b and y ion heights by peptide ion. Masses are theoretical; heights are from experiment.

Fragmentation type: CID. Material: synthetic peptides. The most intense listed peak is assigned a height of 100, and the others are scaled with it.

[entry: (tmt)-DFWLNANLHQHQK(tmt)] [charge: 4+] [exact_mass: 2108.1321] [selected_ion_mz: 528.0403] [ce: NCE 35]
# Mass,Abund,assignment
976.509,1.0,b6
906.511,2.0,y5
905.472,2.0,b5
803.410,4.0,b11²⁺
791.429,13.0,b4
769.452,1.0,y4
734.880,1.0,b10²⁺
716.405,11.0,y10²⁺
678.345,48.0,b3
670.851,3.0,b9²⁺
659.862,100.0,y9²⁺
641.393,3.0,y3
602.841,43.0,y8²⁺
588.988,2.0,y12³⁺
578.628,5.0,b12³⁺
567.323,34.0,y7²⁺
510.301,14.0,y6²⁺
504.334,5.0,y2
492.266,10.0,b2
477.939,11.0,y10³⁺
453.759,14.0,y5²⁺
440.244,18.0,y9³⁺
402.230,6.0,y8³⁺
385.230,3.0,y4²⁺
378.551,3.0,y7³⁺
376.276,13.0,y1
345.197,2.0,b1
340.536,2.0,y6³⁺
321.200,1.0,y3²⁺
302.842,1.0,y5³⁺
252.671,1.0,y2²⁺
$$$$

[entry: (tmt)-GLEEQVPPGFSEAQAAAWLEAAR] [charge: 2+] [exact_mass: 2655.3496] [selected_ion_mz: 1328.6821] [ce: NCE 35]
# Mass,Abund,assignment
1999.003,2.0,y19
1911.965,1.0,b17
1870.945,6.0,y18
1840.928,2.0,b16
1771.876,100.0,y17
1769.891,1.0,b15
1698.854,1.0,b14
1674.823,10.0,y16
1577.771,15.0,y15
1570.795,1.0,b13
1520.749,2.0,y14
1499.758,2.0,b12
1373.681,6.0,y13
1286.649,2.0,y12
1283.683,2.0,b10
1157.606,7.0,y11
1086.569,3.0,y10
982.541,3.0,b7
958.510,4.0,y9
887.473,4.0,y8
886.442,23.0,y17²⁺
885.488,58.0,b6
816.436,3.0,y7
786.419,62.0,b5
745.399,3.0,y6
658.361,17.0,b4
559.320,1.0,y5
529.318,10.0,b3
400.276,2.0,b2
$$$$

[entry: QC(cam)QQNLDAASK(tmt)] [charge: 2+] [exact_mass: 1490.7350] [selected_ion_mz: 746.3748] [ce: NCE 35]
# Mass,Abund,assignment
1203.653,8.0,y9
1116.474,5.0,b10
1075.594,8.0,y8
1029.442,11.0,b9
958.405,8.0,b8
947.536,31.0,y7
887.368,9.0,b7
833.493,27.0,y6
772.341,6.0,b6
720.409,100.0,y5
682.346,30.0,y10²⁺
659.257,5.0,b5
605.382,48.0,y4
602.330,7.0,y9²⁺
545.214,4.0,b4
538.301,3.0,y8²⁺
534.345,55.0,y3
474.272,1.0,y7²⁺
463.308,76.0,y2
417.155,8.0,b3
376.276,23.0,y1
289.096,4.0,b2
$$$$

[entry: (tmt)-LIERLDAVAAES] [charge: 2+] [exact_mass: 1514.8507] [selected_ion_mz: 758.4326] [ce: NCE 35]
# Mass,Abund,assignment
1281.773,4.0,b10
1210.736,5.0,b9
1173.611,6.0,y11
1139.699,8.0,b8
1060.527,3.0,y10
1040.630,3.0,b7
969.593,7.0,b6
931.484,3.0,y9
741.482,2.0,b4
705.911,100.0,b11²⁺
641.390,48.0,b10²⁺
605.871,37.0,b9²⁺
585.381,6.0,b3
570.353,19.0,b8²⁺
547.272,1.0,y6
520.819,11.0,b7²⁺
485.300,46.0,b6²⁺
456.338,6.0,b2
343.254,4.0,b1
$$$$

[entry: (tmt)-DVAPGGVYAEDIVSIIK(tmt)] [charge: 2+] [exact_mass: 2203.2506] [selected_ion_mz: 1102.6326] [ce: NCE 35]
# Mass,Abund,assignment
1860.068,8.0,y16
1828.989,15.0,b16
1761.000,15.0,y15
1715.905,3.0,b15
1689.962,100.0,y14
1602.821,8.0,b14
1592.910,10.0,y13
1535.888,6.0,y12
1515.789,21.0,b13
1478.867,6.0,y11
1416.721,15.0,b12
1379.798,30.0,y10
1303.637,52.0,b11
1216.735,15.0,y9
1188.610,19.0,b10
1145.698,17.0,y8
1059.567,17.0,b9
1016.655,22.0,y7
988.530,25.0,b8
930.538,1.0,y16²⁺
901.628,49.0,y6
881.003,3.0,y15²⁺
845.485,5.0,y14²⁺
825.467,35.0,b7
788.544,36.0,y5
768.448,1.0,y12²⁺
726.398,17.0,b6
690.403,9.0,y10²⁺
689.476,39.0,y4
669.377,4.0,b5
612.355,4.0,b4
602.444,15.0,y3
515.303,80.0,b3
489.360,35.0,y2
444.266,38.0,b2
376.276,27.0,y1
345.197,25.0,b1
$$$$

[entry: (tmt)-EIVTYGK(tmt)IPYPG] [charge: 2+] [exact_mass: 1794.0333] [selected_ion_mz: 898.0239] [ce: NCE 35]
# Mass,Abund,assignment
1436.835,3.0,y11
1362.840,20.0,b8
1323.751,5.0,y10
1249.756,9.0,b7
1224.683,9.0,y9
1123.635,6.0,y8
960.572,10.0,y7
860.508,2.0,b11²⁺
835.476,6.0,b5
811.982,100.0,b10²⁺
730.450,8.0,b9²⁺
681.924,64.0,b8²⁺
672.413,8.0,b4
625.381,53.0,b7²⁺
571.365,11.0,b3
546.292,1.0,y5
472.297,10.0,b2
433.208,2.0,y4
359.213,8.0,b1
$$$$

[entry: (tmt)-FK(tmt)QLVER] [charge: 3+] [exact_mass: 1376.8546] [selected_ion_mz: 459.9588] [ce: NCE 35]
# Mass,Abund,assignment
644.373,1.0,y5
602.379,100.0,b6²⁺
537.857,20.0,b5²⁺
516.314,3.0,y4
501.319,5.0,y6²⁺
488.323,27.0,b4²⁺
431.781,16.0,b3²⁺
403.230,2.0,y3
377.239,2.0,b1
367.752,5.0,b2²⁺
175.119,16.0,y1
$$$$

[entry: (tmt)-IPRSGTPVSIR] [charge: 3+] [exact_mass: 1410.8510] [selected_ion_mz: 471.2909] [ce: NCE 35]
# Mass,Abund,assignment
1124.662,5.1,b9
816.457,12.8,y8
729.425,5.1,y7
672.404,5.1,y6
619.377,76.9,b10²⁺
596.408,10.3,b3
571.356,61.5,y5
562.835,79.5,b9²⁺
535.309,30.8,y10²⁺
519.319,35.9,b8²⁺
474.303,2.6,y4
440.307,20.5,b2
421.258,28.2,b6²⁺
408.732,5.1,y8²⁺
375.235,17.9,y3
370.734,7.7,b5²⁺
365.216,100.0,y7²⁺
343.254,25.6,b1
342.224,7.7,b4²⁺
298.708,35.9,b3²⁺
288.203,10.3,y2
286.182,20.5,y5²⁺
237.655,5.1,y4²⁺
188.121,2.6,y3²⁺
175.119,41.0,y1
$$$$

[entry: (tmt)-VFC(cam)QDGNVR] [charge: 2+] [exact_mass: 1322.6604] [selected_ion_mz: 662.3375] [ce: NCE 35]
# Mass,Abund,assignment
1149.556,9.0,b8
1050.488,13.0,b7
995.436,33.0,y8
936.445,4.0,b6
879.423,100.0,b5
848.368,8.0,y7
764.396,8.0,b4
688.337,3.0,y6
636.338,9.0,b3
560.279,4.0,y5
476.307,11.0,b2
445.252,87.0,y4
329.239,14.0,b1
274.187,2.0,y2
$$$$

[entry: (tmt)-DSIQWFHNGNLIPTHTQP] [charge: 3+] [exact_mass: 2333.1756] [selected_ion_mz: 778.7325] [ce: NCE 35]
# Mass,Abund,assignment
1654.854,1.5,b12
1328.671,1.5,y12
1191.612,4.4,y11
1143.578,2.9,b7
1110.063,2.9,b17²⁺
1077.569,4.4,y10
1046.034,2.9,b16²⁺
1006.520,14.7,b6
995.510,11.8,b15²⁺
926.981,5.9,b14²⁺
906.504,2.9,y8
876.457,2.9,b13²⁺
859.451,7.3,b5
827.931,100.0,b12²⁺
793.420,4.4,y7
771.389,2.9,b11²⁺
714.847,22.1,b10²⁺
680.336,25.0,y6
673.372,7.3,b4
664.839,5.9,y12²⁺
657.825,7.3,b9²⁺
629.314,10.3,b8²⁺
572.293,11.8,b7²⁺
545.313,1.5,b3
482.236,1.5,y4
345.177,2.9,y3
$$$$